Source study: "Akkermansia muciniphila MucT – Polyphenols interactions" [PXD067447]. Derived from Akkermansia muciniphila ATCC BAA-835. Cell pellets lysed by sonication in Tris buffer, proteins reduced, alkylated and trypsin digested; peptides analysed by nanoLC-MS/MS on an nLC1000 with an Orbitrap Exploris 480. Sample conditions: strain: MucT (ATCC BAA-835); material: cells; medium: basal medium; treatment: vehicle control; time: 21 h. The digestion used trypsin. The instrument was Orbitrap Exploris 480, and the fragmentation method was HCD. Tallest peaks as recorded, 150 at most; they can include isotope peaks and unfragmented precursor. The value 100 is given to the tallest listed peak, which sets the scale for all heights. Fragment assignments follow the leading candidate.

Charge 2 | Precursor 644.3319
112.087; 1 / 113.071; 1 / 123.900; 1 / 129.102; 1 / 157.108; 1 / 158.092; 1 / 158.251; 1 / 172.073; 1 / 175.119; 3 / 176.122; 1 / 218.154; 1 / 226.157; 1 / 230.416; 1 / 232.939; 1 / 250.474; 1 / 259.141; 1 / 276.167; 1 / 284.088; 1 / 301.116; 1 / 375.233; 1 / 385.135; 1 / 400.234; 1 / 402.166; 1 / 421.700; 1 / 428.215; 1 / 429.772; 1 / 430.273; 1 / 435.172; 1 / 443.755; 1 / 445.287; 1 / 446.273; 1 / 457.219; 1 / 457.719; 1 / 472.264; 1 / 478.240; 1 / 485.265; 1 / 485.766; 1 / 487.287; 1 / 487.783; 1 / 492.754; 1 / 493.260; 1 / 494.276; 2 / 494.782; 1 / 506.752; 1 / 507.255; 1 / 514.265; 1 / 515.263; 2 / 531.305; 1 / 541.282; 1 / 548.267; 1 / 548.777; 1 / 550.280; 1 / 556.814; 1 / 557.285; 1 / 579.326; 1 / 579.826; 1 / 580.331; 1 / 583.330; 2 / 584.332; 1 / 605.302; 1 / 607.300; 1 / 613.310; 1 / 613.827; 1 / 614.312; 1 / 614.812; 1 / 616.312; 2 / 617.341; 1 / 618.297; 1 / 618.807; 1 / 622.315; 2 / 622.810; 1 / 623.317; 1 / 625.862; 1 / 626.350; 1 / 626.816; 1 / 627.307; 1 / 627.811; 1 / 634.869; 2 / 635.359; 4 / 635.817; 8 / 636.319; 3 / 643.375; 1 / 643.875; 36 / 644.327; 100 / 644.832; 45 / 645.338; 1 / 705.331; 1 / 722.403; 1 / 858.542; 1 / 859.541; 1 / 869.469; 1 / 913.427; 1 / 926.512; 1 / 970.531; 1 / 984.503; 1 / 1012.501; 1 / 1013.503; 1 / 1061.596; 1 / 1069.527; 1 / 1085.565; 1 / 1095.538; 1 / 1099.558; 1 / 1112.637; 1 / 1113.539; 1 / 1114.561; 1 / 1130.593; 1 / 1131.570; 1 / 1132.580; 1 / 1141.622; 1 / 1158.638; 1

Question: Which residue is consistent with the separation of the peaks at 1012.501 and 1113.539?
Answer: The difference is 101.038, which corresponds to threonine (T), residue mass 101.048.

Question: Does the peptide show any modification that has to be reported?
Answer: The answer is no.

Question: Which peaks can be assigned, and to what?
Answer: 644.33 (parent++), 644.83 (parent++ 13C), 635.82 (parent-NH3++), 175.12 (y1), 636.32 (parent-NH3++ 13C), 583.33 (y5), 494.28 (y8++), 457.22 (b8++), 1113.54 (b10), 869.47 (y7-NH3), 1012.50 (b9), 705.33 (b6), 970.53 (y8-NH3), 722.40 (y6-NH3), 446.27 (y4), 494.78 (y8++ 13C), 1095.54 (b10-H2O), 172.07 (b2), 506.75 (b9++), 276.17 (y2), 259.14 (y2-NH3), 913.43 (b8), 548.27 (b10-H2O++), 584.33 (y5 13C), 375.23 (y3), 112.09 (imm R-NH3), 645.34 (parent++ 13C2), 421.70 (b7++), 1013.50 (b9 13C), 550.28 (y9-NH3++), 443.76 (y7++), 301.12 (b3), 176.12 (y1 13C), 607.30 (y10-NH3++), 557.29 (b10++), 457.72 (b8++ 13C), 157.11 (y1-H2O), 158.09 (y1-NH3), 485.77 (y8-NH3++), 507.26 (b9++ 13C), 402.17 (b4), 385.14 (b4-NH3), 1099.56 (y9-NH3), 984.50 (a9), 485.27 (y8-H2O++), 284.09 (b3-NH3)

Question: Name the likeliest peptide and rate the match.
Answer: GNETFRHAVTR, probability 99%

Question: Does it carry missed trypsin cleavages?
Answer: Uncut after R6; total 1.

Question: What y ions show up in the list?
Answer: y1, y2, y3, y4, y5, y7 and y8.